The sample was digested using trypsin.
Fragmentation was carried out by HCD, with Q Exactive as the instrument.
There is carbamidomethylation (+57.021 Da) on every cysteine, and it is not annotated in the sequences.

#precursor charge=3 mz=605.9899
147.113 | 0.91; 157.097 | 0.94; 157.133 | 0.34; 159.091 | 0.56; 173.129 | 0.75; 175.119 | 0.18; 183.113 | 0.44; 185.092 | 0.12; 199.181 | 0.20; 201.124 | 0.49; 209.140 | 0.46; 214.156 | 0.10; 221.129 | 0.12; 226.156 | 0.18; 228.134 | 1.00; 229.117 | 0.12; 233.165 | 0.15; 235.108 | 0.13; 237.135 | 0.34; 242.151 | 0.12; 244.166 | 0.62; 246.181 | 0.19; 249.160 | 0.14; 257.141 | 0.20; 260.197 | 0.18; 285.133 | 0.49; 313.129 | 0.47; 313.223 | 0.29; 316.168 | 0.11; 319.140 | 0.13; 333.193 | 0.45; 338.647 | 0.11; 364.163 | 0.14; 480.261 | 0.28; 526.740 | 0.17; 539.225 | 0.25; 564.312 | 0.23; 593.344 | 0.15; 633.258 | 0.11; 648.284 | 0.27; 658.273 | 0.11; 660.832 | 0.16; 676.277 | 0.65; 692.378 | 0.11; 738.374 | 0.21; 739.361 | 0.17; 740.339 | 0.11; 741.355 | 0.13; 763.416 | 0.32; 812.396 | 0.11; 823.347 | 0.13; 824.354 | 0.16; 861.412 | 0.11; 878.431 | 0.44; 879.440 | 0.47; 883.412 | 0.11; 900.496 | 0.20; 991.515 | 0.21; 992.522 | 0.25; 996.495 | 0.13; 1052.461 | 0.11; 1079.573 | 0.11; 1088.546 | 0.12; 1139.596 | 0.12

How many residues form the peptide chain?
Its length is 17 residues.

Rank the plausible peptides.
VGAIGVSGQM(+15.99)HGILFWK
Match probability: 0.99
Alternatives: none in contention

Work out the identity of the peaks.
147.113: y1
157.097: b2
159.091: W immonium
228.134: b3
242.151: int(GAI)
316.168: y2-NH3
333.193: y2
480.261: y3
593.344: y4
738.374: y13++

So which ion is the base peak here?
m/z 228.134: b3, the first 3 residues (VGA), charge 1+.

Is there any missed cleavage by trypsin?
Zero.

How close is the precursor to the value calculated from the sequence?
Theoretical m/z 605.9907; mass error -1.3 ppm.